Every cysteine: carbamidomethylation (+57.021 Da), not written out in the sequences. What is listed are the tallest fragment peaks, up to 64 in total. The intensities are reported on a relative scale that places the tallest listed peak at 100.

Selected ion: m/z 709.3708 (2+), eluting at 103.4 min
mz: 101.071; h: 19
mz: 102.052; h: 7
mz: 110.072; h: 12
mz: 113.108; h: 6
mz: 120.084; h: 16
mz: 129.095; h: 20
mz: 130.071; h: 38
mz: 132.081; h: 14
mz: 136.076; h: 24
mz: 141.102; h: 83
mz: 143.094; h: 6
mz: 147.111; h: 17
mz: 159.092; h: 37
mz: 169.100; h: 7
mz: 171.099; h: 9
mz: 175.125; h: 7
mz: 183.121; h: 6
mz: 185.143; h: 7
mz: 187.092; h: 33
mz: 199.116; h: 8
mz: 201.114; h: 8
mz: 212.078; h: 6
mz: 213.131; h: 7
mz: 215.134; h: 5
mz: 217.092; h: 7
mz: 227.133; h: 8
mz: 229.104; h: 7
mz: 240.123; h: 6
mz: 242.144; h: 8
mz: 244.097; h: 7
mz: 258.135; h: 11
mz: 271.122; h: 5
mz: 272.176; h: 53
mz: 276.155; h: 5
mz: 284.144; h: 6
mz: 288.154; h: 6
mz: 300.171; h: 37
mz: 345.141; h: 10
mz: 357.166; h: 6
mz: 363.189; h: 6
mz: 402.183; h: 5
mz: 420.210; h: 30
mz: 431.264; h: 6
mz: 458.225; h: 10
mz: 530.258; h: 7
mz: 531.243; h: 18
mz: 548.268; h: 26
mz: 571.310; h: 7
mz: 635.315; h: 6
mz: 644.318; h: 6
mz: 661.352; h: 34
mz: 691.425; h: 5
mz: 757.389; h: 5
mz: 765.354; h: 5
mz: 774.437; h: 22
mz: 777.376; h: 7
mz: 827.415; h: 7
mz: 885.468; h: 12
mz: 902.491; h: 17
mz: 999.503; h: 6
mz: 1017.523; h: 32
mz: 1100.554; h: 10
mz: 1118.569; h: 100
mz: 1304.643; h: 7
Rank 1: LWTDQLLQGSEK
Match confidence: firm, 99%
Modified residues: none
Error: +1.5 ppm
Share of listed intensity explained: 53%
Cleavages seen: 11 of 11
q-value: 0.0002
From protein: Metalloproteinase inhibitor 1 (TIMP1, P01033)
Location: 169-180
Species: Homo sapiens
Observed mass: 1416.727 Da
Residues the ladder does not order: none
Peak annotations:
imm. Q: 101.071
y(1)+: 147.111
imm. W: 159.092
a(2)+: 272.176
y(2)+: 276.155
b(2)+: 300.171
int TDQ: 345.141
y(3)+: 363.189
y(4)+: 420.210
int TDQL: 458.225
y(5)-H2O+: 530.258
y(5)-NH3+: 531.243
y(5)+: 548.268
y(6)+: 661.352
b(6)+: 757.389
y(7)+: 774.437
y(8)-NH3+: 885.468
y(8)+: 902.491
y(9)-H2O+: 999.503
y(9)+: 1017.523
y(10)-H2O+: 1100.554
y(10)+: 1118.569
y(11)+: 1304.643

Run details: Organism: Homo sapiens. Protease used: trypsin. For these measurements the instrument was Q Exactive.